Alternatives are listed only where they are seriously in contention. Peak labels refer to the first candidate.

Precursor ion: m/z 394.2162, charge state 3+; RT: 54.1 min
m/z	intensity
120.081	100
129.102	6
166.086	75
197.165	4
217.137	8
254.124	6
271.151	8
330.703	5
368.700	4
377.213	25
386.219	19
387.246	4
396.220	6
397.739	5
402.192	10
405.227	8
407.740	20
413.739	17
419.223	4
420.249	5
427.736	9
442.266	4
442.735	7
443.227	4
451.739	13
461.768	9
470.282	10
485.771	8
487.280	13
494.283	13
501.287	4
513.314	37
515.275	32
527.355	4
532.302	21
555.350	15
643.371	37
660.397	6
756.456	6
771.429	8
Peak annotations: {"y1 +F": 166.086, "b2 +NR": 271.151, "b3 +M": 402.192, "b4 +L": 515.275, "b5 +K": 643.371, "b6 +Q": 771.429, "b6++": 386.219, "b7++ +M": 451.739, "b2-NH3": 254.124, "b6-H2O++": 377.213, "b7-H2O++": 442.735, "b7-NH3++": 443.227, "a4": 487.280, "int MLKQ": 501.287, "immonium F": 120.081}
Suggested sequence: NRMLKQMLF [almost certain, 99%]
Formula: C52H89N15O12S2
Matched intensity: 60%
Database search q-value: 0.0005
Protein match: Proteasome subunit beta type-7 (PSMB7, Q99436)
Protein positions: 123-131
Residues the ladder does not order: N1-R2

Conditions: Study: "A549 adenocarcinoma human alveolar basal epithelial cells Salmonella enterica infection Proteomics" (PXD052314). Organisms in this study: Escherichia coli and Homo sapiens. Sample conditions: strain: A549; material: cells. Take into account that no protease digestion was applied to these peptides. Spectra were acquired by HCD fragmentation; the instrument was Orbitrap Exploris 480.